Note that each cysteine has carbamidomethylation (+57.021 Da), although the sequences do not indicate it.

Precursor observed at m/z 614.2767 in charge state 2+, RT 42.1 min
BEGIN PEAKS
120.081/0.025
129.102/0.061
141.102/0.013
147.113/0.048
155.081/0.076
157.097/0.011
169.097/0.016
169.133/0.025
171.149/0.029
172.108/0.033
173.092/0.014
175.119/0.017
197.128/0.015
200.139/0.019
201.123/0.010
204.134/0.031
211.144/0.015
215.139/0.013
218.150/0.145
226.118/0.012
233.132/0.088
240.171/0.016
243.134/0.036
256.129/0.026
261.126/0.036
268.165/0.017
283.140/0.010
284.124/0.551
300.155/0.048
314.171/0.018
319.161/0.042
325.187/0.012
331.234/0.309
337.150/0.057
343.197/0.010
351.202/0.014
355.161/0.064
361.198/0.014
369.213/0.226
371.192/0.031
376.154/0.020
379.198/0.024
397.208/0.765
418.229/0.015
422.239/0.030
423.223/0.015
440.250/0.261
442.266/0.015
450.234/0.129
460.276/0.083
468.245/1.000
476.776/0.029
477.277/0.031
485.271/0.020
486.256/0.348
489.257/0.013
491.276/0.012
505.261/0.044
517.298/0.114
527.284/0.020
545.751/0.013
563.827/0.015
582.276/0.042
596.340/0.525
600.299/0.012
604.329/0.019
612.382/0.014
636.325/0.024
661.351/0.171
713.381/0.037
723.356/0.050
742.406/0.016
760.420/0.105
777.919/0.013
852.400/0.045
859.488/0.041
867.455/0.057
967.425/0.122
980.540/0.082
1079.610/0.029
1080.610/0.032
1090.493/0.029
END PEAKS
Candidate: M(ox)LDESFQWR (confidence 90%)
Mods: oxidation on M1; Monoisotopic mass: 1226.5390 Da; Precursor error: -0.1 ppm; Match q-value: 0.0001; Protein: Motile sperm domain-containing protein 2 (MOSPD2, Q8NHP6); Protein's organism: Homo sapiens
Assignments:
imm(F): 120.081
y1: 175.119
b2-CH4SO: 197.128
a2: 233.132
b2: 261.126
y2: 361.198
b3: 376.154
y3: 489.257
p-CH4SO(2+): 582.276
y4: 636.325
y5: 723.356
y6: 852.400
y7: 967.425
Likely co-fragmented peptide: IKDEVGAPGIVVGVSVDGK (3+), giving y1 147.113, y2 204.134, y3 319.161, y4 418.229, b4 486.256, y5 505.261, y6 604.329, y7 661.351, b7 713.381, y8 760.420, y9 859.488, b9 867.455, b10 980.540, b11 1079.610

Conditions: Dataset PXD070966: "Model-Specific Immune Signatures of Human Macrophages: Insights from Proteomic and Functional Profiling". Species sampled: Homo sapiens. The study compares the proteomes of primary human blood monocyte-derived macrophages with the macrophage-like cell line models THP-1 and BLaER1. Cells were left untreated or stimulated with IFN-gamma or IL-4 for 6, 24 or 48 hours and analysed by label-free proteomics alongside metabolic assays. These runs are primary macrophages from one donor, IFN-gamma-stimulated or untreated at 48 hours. Sample details: material: PBMC-derived macrophages; treatment: IFN-gamma; dose: 10 ng/mL; time: 48 h; medium: RPMI-1640 with 5% human serum and M-CSF. The protease here was trypsin. The spectra come from Orbitrap Exploris 480, and fragmentation was by HCD.